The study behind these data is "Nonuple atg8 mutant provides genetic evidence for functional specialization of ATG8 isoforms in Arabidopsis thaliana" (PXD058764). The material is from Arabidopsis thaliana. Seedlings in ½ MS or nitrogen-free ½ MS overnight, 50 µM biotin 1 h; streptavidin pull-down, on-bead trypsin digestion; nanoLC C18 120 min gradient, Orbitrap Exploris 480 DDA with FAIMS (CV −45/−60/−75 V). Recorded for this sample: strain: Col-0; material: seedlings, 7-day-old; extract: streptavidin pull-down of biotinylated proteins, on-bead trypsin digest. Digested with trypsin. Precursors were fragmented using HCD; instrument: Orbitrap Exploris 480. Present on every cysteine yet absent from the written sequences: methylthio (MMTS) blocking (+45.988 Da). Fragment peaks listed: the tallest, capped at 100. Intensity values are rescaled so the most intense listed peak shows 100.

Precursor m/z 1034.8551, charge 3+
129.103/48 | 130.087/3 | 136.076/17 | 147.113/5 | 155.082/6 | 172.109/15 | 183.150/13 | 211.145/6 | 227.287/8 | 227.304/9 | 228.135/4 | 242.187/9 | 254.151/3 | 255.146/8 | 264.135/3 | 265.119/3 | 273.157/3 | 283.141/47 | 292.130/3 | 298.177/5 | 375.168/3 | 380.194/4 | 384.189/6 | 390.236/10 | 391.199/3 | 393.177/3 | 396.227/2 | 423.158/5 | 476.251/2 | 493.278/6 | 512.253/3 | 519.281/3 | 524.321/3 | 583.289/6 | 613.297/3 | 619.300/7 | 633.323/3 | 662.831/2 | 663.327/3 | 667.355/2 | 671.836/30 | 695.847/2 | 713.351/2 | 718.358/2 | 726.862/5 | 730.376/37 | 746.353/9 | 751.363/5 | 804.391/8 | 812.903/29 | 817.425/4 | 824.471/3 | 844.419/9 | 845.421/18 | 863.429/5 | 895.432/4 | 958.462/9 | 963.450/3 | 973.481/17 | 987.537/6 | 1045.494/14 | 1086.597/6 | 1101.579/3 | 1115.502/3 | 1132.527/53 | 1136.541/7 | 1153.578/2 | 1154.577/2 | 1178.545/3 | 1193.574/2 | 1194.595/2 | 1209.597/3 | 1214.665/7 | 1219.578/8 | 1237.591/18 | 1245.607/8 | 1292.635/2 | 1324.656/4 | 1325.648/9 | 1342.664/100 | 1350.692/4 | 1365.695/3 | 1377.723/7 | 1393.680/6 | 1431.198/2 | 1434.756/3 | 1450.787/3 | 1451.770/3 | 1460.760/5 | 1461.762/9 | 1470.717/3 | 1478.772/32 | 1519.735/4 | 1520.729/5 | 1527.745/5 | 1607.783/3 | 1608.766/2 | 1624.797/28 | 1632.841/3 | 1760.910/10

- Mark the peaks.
  y1-H2O at 129.103, y1-NH3 at 130.087, Imm-Y at 136.076, y1 at 147.113, int. PG at 155.082, int. PI-CO at 183.150, int. PI at 211.145, int. VQ at 228.135, b2 at 242.187, int. QY-CO at 264.135, int. YT at 265.119, int. PGQ at 283.141, int. QY at 292.130, int. PIS at 298.177, int. QYT-H2O at 375.168, int. PGQP at 380.194, int. TPGQ at 384.189, y4 at 390.236, int. YVQ at 391.199, int. QYT at 393.177, int. GQPI at 396.227, int. PGQPI at 493.278, int. PPGPY at 512.253, y5 at 519.281, int. PPGPYA at 583.289, int. PISSNN at 613.297, y6 at 633.323, y13-H2O 2+ at 662.831, y13-NH3 2+ at 663.327, y13 2+ at 671.836, y7-NH3 at 713.351, y14-H2O 2+ at 726.862, y7 at 730.376, y16-NH3 2+ at 804.391, y16 2+ at 812.903, b8 at 824.471, y8 at 844.419, y17 2+ at 863.429, y9 at 958.462, b9 at 987.537, y10 at 1045.494, b10 at 1086.597, y11-NH3 at 1115.502, y11 at 1132.527, b11 at 1214.665, y12 at 1245.607, y13-H2O at 1324.656, y13-NH3 at 1325.648, y13 at 1342.664, b12 at 1377.723, y27 2+ at 1431.198, a13 at 1450.787, b13-H2O at 1460.760, y14 at 1470.717, b13 at 1478.772, y15 at 1527.745, y16-NH3 at 1607.783, y16 at 1624.797, b15 at 1632.841, b16 at 1760.910

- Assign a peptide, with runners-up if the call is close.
  LKPPGPYAYVQYTPGQPISSNNPNEGSVK [confident, 99%]

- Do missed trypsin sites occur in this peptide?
  Count: 0.